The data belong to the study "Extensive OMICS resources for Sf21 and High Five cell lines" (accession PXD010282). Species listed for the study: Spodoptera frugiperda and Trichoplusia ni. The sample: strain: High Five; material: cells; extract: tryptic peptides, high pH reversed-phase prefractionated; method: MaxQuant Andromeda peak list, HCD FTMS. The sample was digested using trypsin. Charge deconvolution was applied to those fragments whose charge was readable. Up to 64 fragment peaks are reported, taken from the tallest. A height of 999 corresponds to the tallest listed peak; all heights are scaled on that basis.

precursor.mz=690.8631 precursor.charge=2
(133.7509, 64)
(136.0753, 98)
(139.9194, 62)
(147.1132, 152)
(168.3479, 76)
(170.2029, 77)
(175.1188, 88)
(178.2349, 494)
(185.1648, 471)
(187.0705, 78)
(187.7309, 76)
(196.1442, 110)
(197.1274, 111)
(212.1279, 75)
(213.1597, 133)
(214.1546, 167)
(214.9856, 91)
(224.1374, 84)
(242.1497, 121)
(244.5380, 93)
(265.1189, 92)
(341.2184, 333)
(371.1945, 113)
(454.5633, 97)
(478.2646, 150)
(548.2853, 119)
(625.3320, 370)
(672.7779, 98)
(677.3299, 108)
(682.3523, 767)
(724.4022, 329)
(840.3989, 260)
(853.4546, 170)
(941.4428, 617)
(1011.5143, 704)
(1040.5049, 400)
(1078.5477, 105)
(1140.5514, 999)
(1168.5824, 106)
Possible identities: {"LVQVTYEC[Carbamidomethyl]LQK": "99%"}
Modified residues: carbamidomethylation on C8
Calculated mass: 1379.7119 Da
Error: -0.2 ppm
Share of listed intensity explained: 46%
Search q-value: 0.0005
From protein: Methionine aminopeptidase (LOC113500545, A0A7E5W902)
Protein positions: 237-247
Organism: Trichoplusia ni
Order not fixed by the main ion series: L1-V2, C8-Q10
Assignments:
136.0753	immonium Y
147.1132	y1
185.1648	a2
213.1597	b2
214.1546	LQ-CO internal
242.1497	LQ internal
265.1189	TY internal
341.2184	b3
548.2853	y4
677.3299	y5
682.3523	precursor-NH3(2+)
840.3989	y6
941.4428	y7
1040.5049	y8
1168.5824	y9